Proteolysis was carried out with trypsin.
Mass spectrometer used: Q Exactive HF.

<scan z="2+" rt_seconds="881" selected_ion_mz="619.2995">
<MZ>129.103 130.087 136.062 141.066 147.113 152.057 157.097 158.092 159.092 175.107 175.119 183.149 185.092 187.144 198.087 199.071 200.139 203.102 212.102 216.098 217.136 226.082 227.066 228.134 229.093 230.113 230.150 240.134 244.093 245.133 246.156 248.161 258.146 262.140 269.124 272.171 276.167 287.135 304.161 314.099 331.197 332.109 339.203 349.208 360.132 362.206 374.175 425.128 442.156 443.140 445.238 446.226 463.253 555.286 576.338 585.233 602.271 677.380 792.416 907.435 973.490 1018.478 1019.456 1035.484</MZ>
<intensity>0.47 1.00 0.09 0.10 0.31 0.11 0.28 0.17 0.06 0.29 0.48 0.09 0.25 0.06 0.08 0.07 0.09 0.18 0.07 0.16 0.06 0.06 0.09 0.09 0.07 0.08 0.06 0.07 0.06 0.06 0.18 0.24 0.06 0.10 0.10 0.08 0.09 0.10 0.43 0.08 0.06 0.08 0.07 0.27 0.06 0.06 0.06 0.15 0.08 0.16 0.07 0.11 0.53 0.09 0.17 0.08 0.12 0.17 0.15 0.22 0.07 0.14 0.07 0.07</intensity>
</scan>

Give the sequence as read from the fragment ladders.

Neutral mass 1236.584 Da (precursor m/z 619.2995, 2+).

y series, C-terminal residue first, counted from water plus a proton (19.018):
y1 147.113: +128.095 = K
y2 248.161: +101.048 = T
y3 349.208: +101.047 = T
y4 463.253: +114.045 = N
y5 576.338: +113.085 = L/I
y6 677.380: +101.042 = T
y7 792.416: +115.036 = D
y8 907.435: +115.019 = D
y9 1035.484: +128.049 = Q
Last y ion to MH+: 202.11 = maybe T + T

Combined: [gap 202.11]QDDTLNTTK. These steps give only the mass of each gap. Any L could be I.

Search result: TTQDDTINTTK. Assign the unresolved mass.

Gap 202.11 -> TT (202.095)
The whole peptide comes to 1236.583 Da, against 1236.584 measured.

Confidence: 0.99
Labelled peaks: 147.113: y1, 248.161: y2, 349.208: y3, 463.253: y4, 576.338: y5, 677.380: y6, 792.416: y7, 907.435: y8, 1035.484: y9, 203.102: b2, 129.103: y1-H2O, 130.087: y1-NH3, 230.150: y2-H2O, 331.197: y3-H2O, 445.238: y4-H2O, 446.226: y4-NH3, 1018.478: y9-NH3, 185.092: b2-H2O, 175.107: a2, 198.087: internal NT-H2O, 200.139: internal IN-CO, 212.102: internal TQ-H2O, 216.098: internal NT, 228.134: internal IN, 230.113: internal TQ, 244.093: internal QD, 314.099: internal DDT-H2O, 332.109: internal DDT